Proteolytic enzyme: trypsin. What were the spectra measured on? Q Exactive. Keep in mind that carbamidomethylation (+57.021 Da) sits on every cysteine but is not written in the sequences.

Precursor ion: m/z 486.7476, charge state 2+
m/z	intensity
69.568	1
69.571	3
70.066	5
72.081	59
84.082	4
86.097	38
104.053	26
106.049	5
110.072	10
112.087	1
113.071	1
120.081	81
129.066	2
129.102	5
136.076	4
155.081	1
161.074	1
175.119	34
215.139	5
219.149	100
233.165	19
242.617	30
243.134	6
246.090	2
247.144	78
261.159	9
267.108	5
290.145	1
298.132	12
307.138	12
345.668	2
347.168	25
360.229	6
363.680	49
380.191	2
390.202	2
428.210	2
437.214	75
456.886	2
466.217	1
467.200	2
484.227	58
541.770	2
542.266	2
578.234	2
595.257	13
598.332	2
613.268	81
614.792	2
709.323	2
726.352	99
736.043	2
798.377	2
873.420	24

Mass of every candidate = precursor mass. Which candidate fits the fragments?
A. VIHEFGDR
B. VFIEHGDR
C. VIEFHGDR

Choice B (VFIEHGDR). b and y ion matches: 6 for A, 14 for B and 8 for C.

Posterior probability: 99%
Assigned peaks: immonium V = 72.08, immonium L/I = 86.10, immonium H = 110.07, immonium R-NH3 = 112.09, immonium F = 120.08, y1+ = 175.12, internal IE-CO = 215.14, a2+ = 219.15, internal FI-CO = 233.17, y4++ = 242.62, internal IE = 243.13, b2+ = 247.14, internal FI = 261.16, internal EH = 267.11, y2+ = 290.15, y5-H2O++ = 298.13, y5++ = 307.14, y3+ = 347.17, b3+ = 360.23, y6++ = 363.68, internal IEH = 380.19, internal FIE = 390.20, y7-H2O++ = 428.21, y7++ = 437.21, y4-H2O+ = 466.22, y4-NH3+ = 467.20, y4+ = 484.23, y5-H2O+ = 595.26, y5+ = 613.27, y6-NH3+ = 709.32, y6+ = 726.35, b7+ = 798.38, y7+ = 873.42